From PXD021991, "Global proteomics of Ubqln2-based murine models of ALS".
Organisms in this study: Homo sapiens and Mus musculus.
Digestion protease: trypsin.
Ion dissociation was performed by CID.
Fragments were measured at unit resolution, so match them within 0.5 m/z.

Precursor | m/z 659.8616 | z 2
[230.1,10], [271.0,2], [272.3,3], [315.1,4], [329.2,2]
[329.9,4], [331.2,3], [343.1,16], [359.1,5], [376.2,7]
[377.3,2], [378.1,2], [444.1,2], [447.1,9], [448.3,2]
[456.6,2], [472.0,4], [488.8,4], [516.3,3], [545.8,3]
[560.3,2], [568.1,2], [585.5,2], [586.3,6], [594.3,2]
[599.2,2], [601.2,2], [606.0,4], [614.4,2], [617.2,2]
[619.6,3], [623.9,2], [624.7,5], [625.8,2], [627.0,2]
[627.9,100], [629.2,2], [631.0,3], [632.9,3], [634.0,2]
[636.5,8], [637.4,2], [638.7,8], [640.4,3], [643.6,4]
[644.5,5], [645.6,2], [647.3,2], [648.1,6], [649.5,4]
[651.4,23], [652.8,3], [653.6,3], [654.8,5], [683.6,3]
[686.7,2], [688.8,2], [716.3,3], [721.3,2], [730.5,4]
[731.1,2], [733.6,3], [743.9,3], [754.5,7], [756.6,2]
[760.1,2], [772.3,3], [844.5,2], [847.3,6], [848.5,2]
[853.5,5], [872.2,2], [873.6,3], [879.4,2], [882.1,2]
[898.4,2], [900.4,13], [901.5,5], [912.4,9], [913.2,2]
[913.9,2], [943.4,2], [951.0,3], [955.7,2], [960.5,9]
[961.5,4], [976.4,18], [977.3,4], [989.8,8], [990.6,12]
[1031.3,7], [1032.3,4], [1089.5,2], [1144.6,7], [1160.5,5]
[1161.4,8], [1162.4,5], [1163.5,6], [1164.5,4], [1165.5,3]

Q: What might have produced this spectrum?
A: (tmt)-EINWQMIR (0.99)

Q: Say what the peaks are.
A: 900.4 = b5; 960.5 = y7; 1031.3 = b6; 1144.6 = b7; 847.3 = y6; 586.3 = b3; 359.1 = b1; 901.5 = b5 M+1; 1032.3 = b6 M+1; 961.5 = y7 M+1; 772.3 = b4; 331.2 = a1; 716.3 = y5-17